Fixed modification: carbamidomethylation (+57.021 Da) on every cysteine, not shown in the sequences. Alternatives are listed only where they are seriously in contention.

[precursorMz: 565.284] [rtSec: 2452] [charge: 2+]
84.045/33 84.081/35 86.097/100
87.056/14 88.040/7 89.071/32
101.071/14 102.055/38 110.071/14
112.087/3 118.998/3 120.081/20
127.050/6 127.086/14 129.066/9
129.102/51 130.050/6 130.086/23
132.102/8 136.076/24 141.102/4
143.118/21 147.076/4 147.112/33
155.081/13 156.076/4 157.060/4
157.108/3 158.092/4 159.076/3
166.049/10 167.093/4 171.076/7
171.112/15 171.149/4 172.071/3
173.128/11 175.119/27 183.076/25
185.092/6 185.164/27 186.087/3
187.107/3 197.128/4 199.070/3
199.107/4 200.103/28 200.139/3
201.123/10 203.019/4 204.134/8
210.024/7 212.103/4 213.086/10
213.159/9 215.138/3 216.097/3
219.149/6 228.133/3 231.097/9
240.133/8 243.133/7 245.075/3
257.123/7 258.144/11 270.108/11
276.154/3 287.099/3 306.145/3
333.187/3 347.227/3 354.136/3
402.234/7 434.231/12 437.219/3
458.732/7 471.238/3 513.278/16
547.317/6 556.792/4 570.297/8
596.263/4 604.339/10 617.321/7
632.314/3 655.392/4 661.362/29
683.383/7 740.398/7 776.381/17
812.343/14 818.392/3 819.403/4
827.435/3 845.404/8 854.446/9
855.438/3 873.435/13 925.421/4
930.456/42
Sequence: AQGPDGGLTASR
Confidence in the match: very strong, 99%
Mods: none; Calculated mass: 1128.5523 Da; Bond coverage: 9 of 11; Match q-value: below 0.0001; Protein: Nicotinate phosphoribosyltransferase (naprt, Q6P3H4); Residues: 172-183; Organism: Danio rerio
Identified fragments:
ion	m/z
immonium Q-NH3	84.05
immonium L/I	86.10
immonium D	88.04
immonium Q	101.07
immonium R-NH3	112.09
y(1)-H2O	157.11
y(1)-NH3	158.09
y(1)	175.12
b(2)-NH3	183.08
b(2)	200.10
int(GGL)	228.13
b(3)	257.12
int(GPD)	270.11
y(3)	333.19
y(4)	434.23
y(9)++	437.22
y(5)	547.32
y(6)	604.34
y(7)	661.36
y(8)	776.38
y(9)-H2O	855.44
y(9)	873.44
y(10)	930.46
Further peaks fit a co-eluting peptide: RQLDGLGNEK [z=2] - y(1) 147.11, y(2) 276.15, b(4) 513.28, b(5) 570.30, y(6) 617.32, b(6) 683.38, b(7) 740.40, b(8) 854.45

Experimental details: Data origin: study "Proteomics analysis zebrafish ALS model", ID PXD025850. Taxon: Danio rerio. Sample conditions: material: whole larvae; time: 6 days post fertilization. The proteins had been digested by trypsin. Instrument = Q Exactive.